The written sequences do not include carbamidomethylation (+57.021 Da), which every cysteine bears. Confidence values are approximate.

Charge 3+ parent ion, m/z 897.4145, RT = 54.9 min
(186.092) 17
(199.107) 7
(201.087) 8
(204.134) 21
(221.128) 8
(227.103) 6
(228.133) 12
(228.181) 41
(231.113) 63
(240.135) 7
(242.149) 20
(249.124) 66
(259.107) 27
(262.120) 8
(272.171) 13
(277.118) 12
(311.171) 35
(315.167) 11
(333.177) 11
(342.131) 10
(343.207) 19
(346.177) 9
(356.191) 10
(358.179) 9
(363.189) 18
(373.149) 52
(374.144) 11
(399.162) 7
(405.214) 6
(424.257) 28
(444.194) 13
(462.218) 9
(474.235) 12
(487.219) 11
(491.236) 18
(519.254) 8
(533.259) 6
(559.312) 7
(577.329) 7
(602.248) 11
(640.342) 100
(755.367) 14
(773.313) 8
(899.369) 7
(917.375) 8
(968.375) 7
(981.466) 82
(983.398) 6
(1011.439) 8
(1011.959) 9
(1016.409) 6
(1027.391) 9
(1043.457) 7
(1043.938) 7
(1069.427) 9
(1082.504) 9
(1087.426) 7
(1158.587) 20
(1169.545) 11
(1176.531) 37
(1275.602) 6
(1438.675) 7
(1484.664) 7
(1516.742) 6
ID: GAIYSIPIM(+15.99)EDGGGGSSTPEDPAEAPR
Assignment confidence: probable
Molecular formula: C113H176N30O44S; Calculated monoisotopic mass: 2689.2177 Da; Mass error: +1.5 ppm; Cleavages seen: 11 of 26; Taxon: Homo sapiens; Neutral mass: 2689.222 Da; Order taken from the database: G1-I3, S5-I6, P7-D11, G12-S16, P19-E20, P22-E24, P26-R27
Fragment annotation: 640.342 y6 | 981.466 y9 | 242.149 b3 | 343.207 y3 | 491.236 y9^2 | 755.367 y7 | 272.171 y2 | 474.235 b5-18 | 602.248 int(PIM(+15.99)ED) | 1169.545 y11 | 487.219 int(PIM(+15.99)E) | 342.131 int(PED) | 358.179 int(PIM(+15.99)) | 1082.504 y10 | 1484.664 y16 | 1043.457 y21^2 | 405.214 b4

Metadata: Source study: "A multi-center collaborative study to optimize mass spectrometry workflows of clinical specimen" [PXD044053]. In terms of species, the sample is from Homo sapiens. Protease for the digest: trypsin. Precursor fragmentation: HCD.